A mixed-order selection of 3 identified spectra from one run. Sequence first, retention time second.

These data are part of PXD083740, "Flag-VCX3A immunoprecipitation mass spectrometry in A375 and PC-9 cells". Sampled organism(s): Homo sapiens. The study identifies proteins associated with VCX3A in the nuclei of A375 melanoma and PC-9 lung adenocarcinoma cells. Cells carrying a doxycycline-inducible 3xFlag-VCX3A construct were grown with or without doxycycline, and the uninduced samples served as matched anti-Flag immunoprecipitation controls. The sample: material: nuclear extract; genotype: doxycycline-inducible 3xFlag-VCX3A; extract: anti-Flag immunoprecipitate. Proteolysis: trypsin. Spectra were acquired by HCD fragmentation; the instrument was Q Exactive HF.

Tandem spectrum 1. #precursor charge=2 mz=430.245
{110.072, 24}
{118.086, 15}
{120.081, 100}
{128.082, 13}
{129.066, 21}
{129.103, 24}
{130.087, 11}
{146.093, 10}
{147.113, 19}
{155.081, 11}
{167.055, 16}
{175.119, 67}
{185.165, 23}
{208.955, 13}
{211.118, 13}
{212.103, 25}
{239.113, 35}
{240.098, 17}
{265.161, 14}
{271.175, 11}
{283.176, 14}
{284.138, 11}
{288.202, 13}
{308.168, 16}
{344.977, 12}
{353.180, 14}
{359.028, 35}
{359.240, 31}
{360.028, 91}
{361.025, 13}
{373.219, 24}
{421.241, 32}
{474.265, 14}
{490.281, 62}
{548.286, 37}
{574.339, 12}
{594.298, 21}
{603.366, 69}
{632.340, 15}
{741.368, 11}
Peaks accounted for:
| m/z | ion |
|---|---|
| 175.12 | y1+ +R |
| 288.20 | y2+ +L |
| 359.24 | y3+ +A |
| 490.28 | y4+ +M |
| 603.37 | y5+ +I |
| 271.18 | y2-NH3+ |
| 239.11 | b2-H2O+ |
| 240.10 | b2-NH3+ |
| 353.18 | b3-NH3+ |
| 421.24 | parent-H2O++ |
Peptide matches: {"QQIMALR": "high"}
Eluted at 25.4 min

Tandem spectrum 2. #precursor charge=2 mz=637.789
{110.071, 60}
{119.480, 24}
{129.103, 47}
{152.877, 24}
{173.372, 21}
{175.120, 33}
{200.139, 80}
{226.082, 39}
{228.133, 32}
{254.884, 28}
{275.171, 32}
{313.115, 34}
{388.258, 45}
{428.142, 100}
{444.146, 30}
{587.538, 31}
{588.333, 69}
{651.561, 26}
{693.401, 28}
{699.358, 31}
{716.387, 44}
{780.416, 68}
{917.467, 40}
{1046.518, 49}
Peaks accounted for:
| m/z | ion |
|---|---|
| 275.17 | y2+ +QK |
| 388.26 | y3+ +L |
| 588.33 | y5+ +AE |
| 716.39 | y6+ +Q |
| 226.08 | b2+ +(-17.03)-QN |
| 313.12 | b3+ +S |
| 428.14 | b4+ +D |
| 129.10 | y1-H2O+ |
| 699.36 | y6-NH3+ |
Peptide matches: {"(-17.03)-QNSDMQAELQK": "high"}
Eluted at 24.8 min

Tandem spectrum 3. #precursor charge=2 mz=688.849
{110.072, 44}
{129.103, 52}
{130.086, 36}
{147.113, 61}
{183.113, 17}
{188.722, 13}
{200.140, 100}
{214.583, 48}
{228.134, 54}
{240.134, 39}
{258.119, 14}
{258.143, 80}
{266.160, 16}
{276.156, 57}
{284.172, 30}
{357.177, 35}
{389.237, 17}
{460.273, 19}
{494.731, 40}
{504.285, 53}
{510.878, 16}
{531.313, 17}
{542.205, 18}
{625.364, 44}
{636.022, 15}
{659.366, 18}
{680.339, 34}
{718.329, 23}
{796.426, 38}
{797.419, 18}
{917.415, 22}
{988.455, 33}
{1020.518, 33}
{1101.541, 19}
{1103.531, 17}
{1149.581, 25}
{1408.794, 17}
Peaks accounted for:
| m/z | ion |
|---|---|
| 147.11 | y1+ +K |
| 276.16 | y2+ +E |
| 389.24 | y3+ +I |
| 460.27 | y4+ +A |
| 531.31 | y5+ +A |
| 659.37 | y6+ +Q |
| 796.43 | y7+ +H |
| 1020.52 | y9+ +SH |
| 1149.58 | y10+ +E |
| 228.13 | b2+ +NL |
| 357.18 | b3+ +E |
| 718.33 | b6+ +SHH |
| 917.42 | b8+ +QA |
| 988.46 | b9+ +A |
| 494.73 | b9++ |
| 1101.54 | b10+ +I |
| 129.10 | y1-H2O+ |
| 130.09 | y1-NH3+ |
| 258.14 | y2-H2O+ |
| 200.14 | a2+ |
| 680.34 | parent-NH3++ |
| 110.07 | imm(H) |
Peptide matches: {"NLESHHQAAIEK": "high"}
Eluted at 10.7 min